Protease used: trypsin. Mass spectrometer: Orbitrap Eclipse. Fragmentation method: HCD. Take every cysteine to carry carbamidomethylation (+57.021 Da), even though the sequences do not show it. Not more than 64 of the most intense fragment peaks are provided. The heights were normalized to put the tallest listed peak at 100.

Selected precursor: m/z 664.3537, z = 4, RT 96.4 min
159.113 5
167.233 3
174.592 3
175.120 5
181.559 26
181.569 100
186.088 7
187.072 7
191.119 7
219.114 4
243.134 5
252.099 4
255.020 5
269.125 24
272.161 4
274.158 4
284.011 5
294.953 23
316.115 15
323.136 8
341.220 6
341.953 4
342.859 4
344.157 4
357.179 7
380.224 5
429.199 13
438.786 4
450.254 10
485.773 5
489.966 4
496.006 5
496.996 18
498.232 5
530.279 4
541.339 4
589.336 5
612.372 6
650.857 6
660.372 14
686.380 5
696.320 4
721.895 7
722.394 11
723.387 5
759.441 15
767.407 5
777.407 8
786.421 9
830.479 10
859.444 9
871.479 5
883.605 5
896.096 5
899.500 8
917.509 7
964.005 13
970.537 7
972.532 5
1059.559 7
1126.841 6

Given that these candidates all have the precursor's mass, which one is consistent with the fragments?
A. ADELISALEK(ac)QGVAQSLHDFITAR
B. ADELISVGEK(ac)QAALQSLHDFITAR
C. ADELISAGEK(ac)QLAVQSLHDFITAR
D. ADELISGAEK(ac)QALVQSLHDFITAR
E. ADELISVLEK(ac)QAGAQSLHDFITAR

Answer: B

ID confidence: confident
Fragment ions: y1 at 175.120 | y6 at 722.394 | y7 at 859.444 | y8 at 972.532 | y9 at 1059.559 | y9²⁺ at 530.279 | y11²⁺ at 650.857 | y12²⁺ at 686.380 | y13²⁺ at 721.895 | y17²⁺ at 964.005 | b2 at 187.072 | b3 at 316.115 | b4 at 429.199 | y14-NH3²⁺ at 777.407 | internal GEK(ac) at 357.179